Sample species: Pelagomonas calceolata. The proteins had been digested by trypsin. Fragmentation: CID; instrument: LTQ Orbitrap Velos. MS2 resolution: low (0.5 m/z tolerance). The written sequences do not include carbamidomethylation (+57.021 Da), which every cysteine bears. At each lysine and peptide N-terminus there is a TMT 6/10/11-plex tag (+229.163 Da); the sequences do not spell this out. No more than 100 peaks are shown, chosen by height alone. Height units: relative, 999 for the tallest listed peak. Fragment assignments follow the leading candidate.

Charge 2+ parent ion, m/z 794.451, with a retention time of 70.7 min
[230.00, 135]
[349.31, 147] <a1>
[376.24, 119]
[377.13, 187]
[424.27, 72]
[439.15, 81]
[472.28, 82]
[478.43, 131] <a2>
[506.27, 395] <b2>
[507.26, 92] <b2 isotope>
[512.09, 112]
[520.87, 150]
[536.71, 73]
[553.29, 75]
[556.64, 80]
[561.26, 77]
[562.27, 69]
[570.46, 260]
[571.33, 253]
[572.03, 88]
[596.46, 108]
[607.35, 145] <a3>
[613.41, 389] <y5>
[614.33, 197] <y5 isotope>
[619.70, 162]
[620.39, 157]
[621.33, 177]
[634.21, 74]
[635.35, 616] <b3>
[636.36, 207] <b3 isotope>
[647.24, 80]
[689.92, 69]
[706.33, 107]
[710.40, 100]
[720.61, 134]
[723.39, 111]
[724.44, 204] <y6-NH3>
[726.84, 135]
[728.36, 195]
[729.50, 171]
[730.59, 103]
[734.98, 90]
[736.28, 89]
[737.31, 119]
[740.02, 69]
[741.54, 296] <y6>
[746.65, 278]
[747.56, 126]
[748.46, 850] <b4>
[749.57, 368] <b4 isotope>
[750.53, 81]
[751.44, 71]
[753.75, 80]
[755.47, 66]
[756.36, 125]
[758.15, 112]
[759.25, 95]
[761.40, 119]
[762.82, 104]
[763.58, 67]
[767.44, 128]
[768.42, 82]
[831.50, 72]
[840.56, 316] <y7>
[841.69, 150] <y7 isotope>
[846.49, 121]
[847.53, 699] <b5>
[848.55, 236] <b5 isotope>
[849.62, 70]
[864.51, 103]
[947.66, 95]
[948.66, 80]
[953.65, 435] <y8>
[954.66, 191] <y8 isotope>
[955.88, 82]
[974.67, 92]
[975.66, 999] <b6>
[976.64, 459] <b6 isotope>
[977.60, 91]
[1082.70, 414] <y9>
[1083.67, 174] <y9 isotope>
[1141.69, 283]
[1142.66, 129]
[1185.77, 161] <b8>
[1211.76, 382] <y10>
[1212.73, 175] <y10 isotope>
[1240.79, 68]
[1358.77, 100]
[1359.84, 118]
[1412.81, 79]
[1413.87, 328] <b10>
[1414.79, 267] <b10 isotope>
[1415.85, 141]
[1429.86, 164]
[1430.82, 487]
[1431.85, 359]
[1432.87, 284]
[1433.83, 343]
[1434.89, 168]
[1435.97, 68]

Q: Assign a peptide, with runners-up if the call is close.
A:
* FEELVQPLLDR | high

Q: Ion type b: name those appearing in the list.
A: b2, b3, b4, b5, b6, b8 and b10.